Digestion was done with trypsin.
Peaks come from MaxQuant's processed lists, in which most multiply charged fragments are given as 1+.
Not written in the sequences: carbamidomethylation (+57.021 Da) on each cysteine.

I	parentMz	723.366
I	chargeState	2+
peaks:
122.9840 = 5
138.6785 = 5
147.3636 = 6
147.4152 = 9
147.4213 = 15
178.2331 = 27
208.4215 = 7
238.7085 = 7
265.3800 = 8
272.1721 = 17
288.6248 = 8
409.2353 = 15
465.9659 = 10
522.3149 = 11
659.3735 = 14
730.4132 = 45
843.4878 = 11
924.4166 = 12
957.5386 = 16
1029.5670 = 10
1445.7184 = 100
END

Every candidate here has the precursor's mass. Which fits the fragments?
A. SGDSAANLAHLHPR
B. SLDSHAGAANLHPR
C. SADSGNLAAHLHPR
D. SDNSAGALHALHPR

The answer is A, SGDSAANLAHLHPR.

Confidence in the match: 99%
Peaks accounted for:
272.1721,y2
409.2353,y3
522.3149,y4
659.3735,y5
730.4132,y6
843.4878,y7
957.5386,y8
924.4166,b10
1445.7184,precursor